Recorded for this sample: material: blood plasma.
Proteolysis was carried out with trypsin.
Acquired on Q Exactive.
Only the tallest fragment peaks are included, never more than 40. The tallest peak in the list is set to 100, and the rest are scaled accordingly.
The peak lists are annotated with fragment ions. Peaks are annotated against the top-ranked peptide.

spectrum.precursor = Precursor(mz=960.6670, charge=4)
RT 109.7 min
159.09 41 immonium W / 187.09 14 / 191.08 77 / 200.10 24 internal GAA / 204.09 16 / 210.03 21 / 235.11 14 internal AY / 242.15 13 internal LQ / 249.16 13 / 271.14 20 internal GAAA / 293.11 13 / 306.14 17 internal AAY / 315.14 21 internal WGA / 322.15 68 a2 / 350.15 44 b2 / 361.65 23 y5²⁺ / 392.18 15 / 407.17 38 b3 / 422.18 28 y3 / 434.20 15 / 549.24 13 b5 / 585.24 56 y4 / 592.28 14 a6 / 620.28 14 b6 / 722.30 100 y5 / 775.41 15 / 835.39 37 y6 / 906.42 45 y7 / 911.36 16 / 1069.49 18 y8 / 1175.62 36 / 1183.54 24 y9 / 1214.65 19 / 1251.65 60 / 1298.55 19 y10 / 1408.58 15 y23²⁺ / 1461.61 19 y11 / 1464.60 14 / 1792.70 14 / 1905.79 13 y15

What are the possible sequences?
YWGAAAYLQSGNDDHWVIDTDYDNYAIHYSC(+57.02)R [almost certain]

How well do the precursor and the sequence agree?
Theoretical m/z 960.6668; mass error +0.2 ppm.

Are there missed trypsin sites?
None were missed.

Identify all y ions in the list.
y3, y4, y5, y6, y7, y8, y9, y10, y11, y15 and y23.

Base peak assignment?
The identity of the m/z 722.30 peak is y5: the last 5 residues (HYSCR), charge 1+.